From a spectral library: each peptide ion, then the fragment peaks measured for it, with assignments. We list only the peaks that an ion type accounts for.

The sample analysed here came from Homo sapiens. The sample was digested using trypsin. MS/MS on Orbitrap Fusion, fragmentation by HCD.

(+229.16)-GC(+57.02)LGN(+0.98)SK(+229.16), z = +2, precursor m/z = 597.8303
(230.169,10000) <cleaved tag>
(463.307,7367) <y2>
(732.353,6489) <b5>
(635.351,2452) <y4>
(447.221,2256) <b2>
(376.275,1517) <y1>
(532.310,1481) <a3>
(419.226,1457) <a2>
(287.191,1374) <b1>
(560.305,1369) <b3>
(748.437,1260) <y5>
(617.327,994) <b4>
(578.331,784) <y3>
(908.472,746) <y6>
(588.821,627) <p-18^2>
(259.196,593) <a1>
P(correct): 0.99

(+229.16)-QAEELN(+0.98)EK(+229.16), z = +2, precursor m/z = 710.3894
(230.170,10000) <cleaved tag>
(505.318,9405) <y2>
(915.460,4851) <b6>
(687.349,4288) <b4>
(358.228,3925) <b1>
(620.344,3769) <y3>
(376.275,3126) <y1>
(558.306,2273) <b3>
(330.232,2210) <a1>
(800.437,2191) <b5>
(1062.543,1926) <y7>
(429.266,1475) <b2>
(733.425,1294) <y4>
(659.353,1059) <a4>
(701.882,883) <p-17^2>
(1044.506,866) <b7>
(530.311,650) <a3>
(862.464,617) <y5>
(701.381,615) <p-18^2>
(401.267,599) <a2>
(487.304,555) <y2-18>
(772.442,552) <a5>
(991.510,519) <y6>
(898.442,362) <b6-17>
(603.321,318) <y3-17>
P(correct): 0.99

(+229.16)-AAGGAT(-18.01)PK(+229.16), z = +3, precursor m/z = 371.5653
(376.275,10000) <y1>
(486.286,8516) <b4>
(230.170,4592) <cleaved tag>
(429.265,4453) <b3>
(473.328,3884) <y2>
(529.327,2378) <a5>
(181.097,2188) <int T(-18.01)P>
(301.208,2155) <b1>
(557.323,2153) <b5>
(458.289,1926) <a4>
(237.167,1801) <y2^2>
(153.102,1334) <int T(-18.01)P-28>
(273.212,814) <a1>
(314.204,687) <y4^2>
(163.086,591) <int T(-18.01)P-18>
(556.360,548) <y3>
(278.687,512) <y3^2>
(342.711,410) <y5^2>
(344.248,374) <a2>
(406.748,324) <y7^2>
P(correct): 0.90

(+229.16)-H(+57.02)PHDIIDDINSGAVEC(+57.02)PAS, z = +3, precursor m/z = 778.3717
(615.307,10000) <b8^2>
(274.139,4536) <y3>
(387.197,4128) <b4^2>
(169.097,3818) <int PA>
(141.102,2715) <int PA-28>
(424.249,2654) <b1>
(443.739,2588) <b5^2>
(557.794,2144) <b7^2>
(671.849,2009) <b9^2>
(728.871,1898) <b10^2>
(230.169,1849) <cleaved tag>
(133.042,1810) <imm(C(cam))>
(792.390,1721) <b12-17^2>
(773.386,1622) <b4>
(800.896,1410) <b12^2>
(791.891,1317) <b12-18^2>
(500.281,1266) <b6^2>
(1229.609,1254) <b8>
(658.358,1219) <b3>
(329.127,1160) <int C(+57.02)PA>
(256.128,1116) <y3-18>
(763.381,1056) <b11-18^2>
(886.471,958) <b5>
(434.169,924) <y4>
(836.414,771) <b13^2>
(772.385,764) <b11^2>
(999.554,732) <b6>
(229.117,594) <int DI>
(606.304,561) <b8-18^2>
(396.253,525) <a1>
(1342.693,509) <b9>
(202.081,480) <int NS>
(1114.583,472) <b7>
(330.139,462) <int NSGA>
(290.079,452) <int EC(+57.02)>
(212.629,434) <b1^2>
(329.681,434) <b3^2>
(184.071,433) <int NS-18>
(259.103,431) <int NSG>
(827.909,414) <b13-17^2>
(159.076,401) <y2-18>
(177.086,389) <y2>
(228.134,357) <int IN>
(201.124,348) <int DI-28>
(719.868,342) <b10-18^2>
(350.144,316) <int PHD>
(416.159,314) <y4-18>
(216.098,309) <int SGA>
(344.144,278) <int IDD>
(258.091,273) <int C(+57.02)P>
P(correct): 0.90